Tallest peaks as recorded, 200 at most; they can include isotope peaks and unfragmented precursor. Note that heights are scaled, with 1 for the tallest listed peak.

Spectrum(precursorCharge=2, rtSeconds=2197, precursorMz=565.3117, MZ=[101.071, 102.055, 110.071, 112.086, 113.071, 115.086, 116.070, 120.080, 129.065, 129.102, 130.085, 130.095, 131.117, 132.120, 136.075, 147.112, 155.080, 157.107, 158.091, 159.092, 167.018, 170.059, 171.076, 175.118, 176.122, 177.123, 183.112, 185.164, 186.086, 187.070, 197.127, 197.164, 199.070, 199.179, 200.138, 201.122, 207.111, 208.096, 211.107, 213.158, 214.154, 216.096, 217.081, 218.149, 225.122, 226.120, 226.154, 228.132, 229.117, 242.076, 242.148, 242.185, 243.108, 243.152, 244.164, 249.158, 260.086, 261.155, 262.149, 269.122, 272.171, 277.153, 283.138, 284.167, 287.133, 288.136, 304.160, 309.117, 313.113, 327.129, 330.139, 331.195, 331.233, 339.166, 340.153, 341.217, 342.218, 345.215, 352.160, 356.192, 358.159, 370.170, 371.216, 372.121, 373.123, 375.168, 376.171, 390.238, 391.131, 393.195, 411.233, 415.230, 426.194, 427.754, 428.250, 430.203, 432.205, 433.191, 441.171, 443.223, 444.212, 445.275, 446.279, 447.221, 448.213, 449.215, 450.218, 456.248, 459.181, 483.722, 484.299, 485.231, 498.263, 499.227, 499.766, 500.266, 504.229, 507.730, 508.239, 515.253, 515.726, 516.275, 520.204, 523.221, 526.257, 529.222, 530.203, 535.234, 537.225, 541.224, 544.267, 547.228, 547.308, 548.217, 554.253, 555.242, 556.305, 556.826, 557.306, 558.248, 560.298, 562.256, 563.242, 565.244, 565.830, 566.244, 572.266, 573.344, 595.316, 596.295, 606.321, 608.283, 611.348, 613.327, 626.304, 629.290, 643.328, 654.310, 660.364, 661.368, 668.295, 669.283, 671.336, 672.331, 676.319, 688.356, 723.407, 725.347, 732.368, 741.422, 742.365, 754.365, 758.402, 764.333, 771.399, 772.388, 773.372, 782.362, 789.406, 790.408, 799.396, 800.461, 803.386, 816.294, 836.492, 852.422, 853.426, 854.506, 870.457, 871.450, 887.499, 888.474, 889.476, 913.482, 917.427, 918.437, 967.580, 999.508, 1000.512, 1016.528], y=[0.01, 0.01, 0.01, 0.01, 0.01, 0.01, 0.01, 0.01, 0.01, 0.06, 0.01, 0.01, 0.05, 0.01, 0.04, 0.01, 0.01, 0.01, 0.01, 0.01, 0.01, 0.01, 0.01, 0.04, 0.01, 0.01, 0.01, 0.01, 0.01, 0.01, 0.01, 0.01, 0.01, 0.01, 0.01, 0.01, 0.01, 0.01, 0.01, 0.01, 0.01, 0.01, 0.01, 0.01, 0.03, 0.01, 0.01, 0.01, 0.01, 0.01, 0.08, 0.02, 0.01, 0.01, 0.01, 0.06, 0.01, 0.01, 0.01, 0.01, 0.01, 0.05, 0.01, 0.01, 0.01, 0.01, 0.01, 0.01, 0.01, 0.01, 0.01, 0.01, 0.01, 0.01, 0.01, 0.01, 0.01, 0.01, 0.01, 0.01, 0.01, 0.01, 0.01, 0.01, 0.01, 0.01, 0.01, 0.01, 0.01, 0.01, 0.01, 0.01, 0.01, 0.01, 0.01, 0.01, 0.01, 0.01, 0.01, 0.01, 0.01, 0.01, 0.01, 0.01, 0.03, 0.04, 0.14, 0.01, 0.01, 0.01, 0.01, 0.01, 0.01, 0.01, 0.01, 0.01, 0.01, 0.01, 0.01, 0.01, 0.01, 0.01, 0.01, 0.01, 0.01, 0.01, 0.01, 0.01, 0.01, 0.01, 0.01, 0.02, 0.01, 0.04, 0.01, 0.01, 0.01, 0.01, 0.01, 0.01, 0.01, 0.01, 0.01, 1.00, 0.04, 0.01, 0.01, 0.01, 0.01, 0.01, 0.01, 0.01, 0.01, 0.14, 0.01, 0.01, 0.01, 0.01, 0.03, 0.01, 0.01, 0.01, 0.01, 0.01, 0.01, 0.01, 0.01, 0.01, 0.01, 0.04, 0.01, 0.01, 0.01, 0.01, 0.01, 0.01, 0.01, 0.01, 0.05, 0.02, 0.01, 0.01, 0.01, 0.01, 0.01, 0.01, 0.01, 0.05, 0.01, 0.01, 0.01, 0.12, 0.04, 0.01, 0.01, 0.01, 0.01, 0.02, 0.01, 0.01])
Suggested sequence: LQVESQNIAK - 99%
Precursor mass error: -4.5 ppm | Intensity explained: 21% | Observed mass: 1128.609 Da | Residues whose order the peaks leave open: S5-Q6
Annotated peaks: immonium Q at 101.071, immonium E at 102.055, y1-H2O at 129.102, y1-NH3 at 130.085, y1 at 147.112, y2-H2O at 200.138, y2-NH3 at 201.122, a2 at 214.154, y2 at 218.149, b2-NH3 at 225.122, b2 at 242.148, b2 M+1 at 243.152, SQN internal at 330.139, y3 at 331.233, b3 at 341.217, b3 M+1 at 342.218, QNI internal at 356.192, y4-NH3 at 428.250, SQNI internal at 443.223, y4 at 445.275, y4 M+1 at 446.279, ESQN internal at 459.181, y9-H2O²⁺ at 499.766, y9-H2O²⁺ M+1 at 500.266, p-H2O²⁺ at 556.305, y6 at 660.364, y6 M+1 at 661.368, y7-H2O at 771.399, b7-NH3 at 782.362, y7 at 789.406, y7 M+1 at 790.408, b7 at 799.396, y8-H2O at 870.457, y8-NH3 at 871.450, y8 at 888.474, y8 M+1 at 889.476, y9-NH3 at 999.508, y9-NH3 M+1 at 1000.512, y9 at 1016.528

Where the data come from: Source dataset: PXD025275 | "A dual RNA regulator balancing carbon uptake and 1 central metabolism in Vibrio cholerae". The specimen is from Vibrio cholerae O1 biovar El Tor str. N16961. Experimental condition: material: cell lysate immunoprecipitate; genotype: wild type with SPA-tagged vcdP over-expression plasmid; treatment: anti-FLAG pull-down; medium: LB; time: mid-log phase. Protease: trypsin. Data were collected with HCD fragmentation on Q Exactive Plus.